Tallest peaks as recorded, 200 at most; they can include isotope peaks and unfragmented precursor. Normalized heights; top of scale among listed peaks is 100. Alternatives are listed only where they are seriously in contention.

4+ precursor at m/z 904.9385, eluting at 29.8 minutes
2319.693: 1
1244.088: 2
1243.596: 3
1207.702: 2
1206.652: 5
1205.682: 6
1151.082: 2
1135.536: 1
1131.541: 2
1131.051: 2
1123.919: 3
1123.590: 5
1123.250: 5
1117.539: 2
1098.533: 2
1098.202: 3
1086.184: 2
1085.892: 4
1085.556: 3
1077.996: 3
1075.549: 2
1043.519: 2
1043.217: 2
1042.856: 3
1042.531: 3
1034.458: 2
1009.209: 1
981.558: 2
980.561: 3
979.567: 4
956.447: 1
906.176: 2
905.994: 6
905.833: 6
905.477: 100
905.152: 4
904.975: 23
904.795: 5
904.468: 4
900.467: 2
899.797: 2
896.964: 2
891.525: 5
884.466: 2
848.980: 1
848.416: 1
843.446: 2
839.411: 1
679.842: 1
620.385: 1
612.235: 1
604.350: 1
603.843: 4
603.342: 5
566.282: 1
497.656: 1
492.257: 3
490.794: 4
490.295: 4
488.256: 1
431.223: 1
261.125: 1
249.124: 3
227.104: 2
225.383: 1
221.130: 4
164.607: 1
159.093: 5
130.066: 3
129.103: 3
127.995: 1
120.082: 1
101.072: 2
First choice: unknown
Precursor neutral mass: 3615.725 Da

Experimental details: Species sampled: Acididesulfobacillus acetoxydans. Experimental condition: strain: DSM 29876; material: cells; medium: anoxic basal medium with glycerol and yeast extract; time: mid-exponential phase; treatment: sulfate as electron acceptor (20 mM sulfate). Protease: trypsin. Run on Orbitrap Exploris 480, fragmented with HCD.